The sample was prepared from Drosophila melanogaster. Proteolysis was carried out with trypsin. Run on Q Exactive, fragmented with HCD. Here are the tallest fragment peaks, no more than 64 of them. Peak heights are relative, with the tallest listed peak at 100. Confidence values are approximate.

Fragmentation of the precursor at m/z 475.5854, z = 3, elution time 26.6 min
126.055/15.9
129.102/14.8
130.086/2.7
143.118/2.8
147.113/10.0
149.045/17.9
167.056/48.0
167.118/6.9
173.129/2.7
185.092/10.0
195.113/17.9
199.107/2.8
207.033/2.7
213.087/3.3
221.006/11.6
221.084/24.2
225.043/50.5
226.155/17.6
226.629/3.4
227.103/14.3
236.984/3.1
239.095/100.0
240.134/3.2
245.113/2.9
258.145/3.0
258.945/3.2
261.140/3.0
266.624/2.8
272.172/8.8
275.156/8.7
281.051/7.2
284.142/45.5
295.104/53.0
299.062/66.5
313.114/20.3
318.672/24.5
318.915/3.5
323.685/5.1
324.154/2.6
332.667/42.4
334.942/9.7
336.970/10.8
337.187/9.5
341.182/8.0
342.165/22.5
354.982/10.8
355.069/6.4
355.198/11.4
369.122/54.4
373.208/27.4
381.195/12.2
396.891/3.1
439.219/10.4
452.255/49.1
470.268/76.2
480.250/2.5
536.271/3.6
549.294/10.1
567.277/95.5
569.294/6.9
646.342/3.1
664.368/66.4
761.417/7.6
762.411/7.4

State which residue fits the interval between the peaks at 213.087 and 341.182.
They sit 128.095 apart, and that matches lysine (K) (residue mass 128.095).

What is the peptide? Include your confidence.
DPKEPPPPPPPEK [very high]

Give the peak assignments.
147.113 → y1
373.208 → y3
664.368 → y6
761.417 → y7
213.087 → b2
341.182 → b3
567.277 → b5
284.142 → b5++
332.667 → b6++
381.195 → b7++
129.102 → y1-H2O
130.086 → y1-NH3
258.145 → y2-H2O
355.198 → y3-H2O
452.255 → y4-H2O
226.629 → y4-H2O++
275.156 → y5-H2O++
323.685 → y6-H2O++
324.154 → b3-NH3
227.103 → b4-NH3++
185.092 → a2
167.118 → internal PP-CO
195.113 → internal PP
226.155 → internal PK

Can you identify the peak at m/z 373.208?
m/z 373.208 = y3; the last 3 residues (PEK), charge 1+.

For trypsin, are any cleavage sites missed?
Missed sites: 1, after K3.

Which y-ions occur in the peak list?
y1, y3, y6 and y7.

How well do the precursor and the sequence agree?
The error is -0.3 ppm relative to the theoretical m/z of 475.5855.